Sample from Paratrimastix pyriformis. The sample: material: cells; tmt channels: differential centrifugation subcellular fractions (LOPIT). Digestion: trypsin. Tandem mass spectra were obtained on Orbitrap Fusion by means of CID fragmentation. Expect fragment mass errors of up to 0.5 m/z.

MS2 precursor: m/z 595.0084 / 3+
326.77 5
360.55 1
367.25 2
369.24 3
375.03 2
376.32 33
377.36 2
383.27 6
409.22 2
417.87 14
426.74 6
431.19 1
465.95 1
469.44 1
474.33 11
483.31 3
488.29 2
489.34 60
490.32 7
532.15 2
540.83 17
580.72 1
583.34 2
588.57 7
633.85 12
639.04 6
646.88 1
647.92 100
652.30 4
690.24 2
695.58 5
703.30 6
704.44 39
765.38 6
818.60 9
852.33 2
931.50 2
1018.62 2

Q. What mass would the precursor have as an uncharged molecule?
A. 1782.003 Da, i.e. (m/z − 1.00728) × 3.

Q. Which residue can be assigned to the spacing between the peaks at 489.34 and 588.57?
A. Here the gap is 99.23, a match for valine (V) with its residue mass of 99.07.

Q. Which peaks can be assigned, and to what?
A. 376.32 is y1+ | 489.34 is y2+ | 588.57 is y3+ | 818.60 is y5+ | 1018.62 is y7+ | 367.25 is b1+ | 652.30 is b4+ | 326.77 is b4++ | 765.38 is b5+ | 383.27 is b5++ | 426.74 is b6++ | 483.31 is b7++ | 540.83 is b8++ | 647.92 is b10++ | 704.44 is b11++ | 417.87 is b6-H2O++ | 474.33 is b7-H2O++ | 639.04 is b10-H2O++ | 695.58 is b11-H2O++ | 377.36 is y1+ 13C | 490.32 is y2+ 13C

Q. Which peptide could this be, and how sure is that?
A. [+229.1629]-HNGNISLDDVIK[+229.1629]
Chance of being right: 0.99
Next best: none

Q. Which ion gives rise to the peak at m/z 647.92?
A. The ion b10++ accounts for m/z 647.92: the first 10 residues (HNGNISLDDV), charge 2+.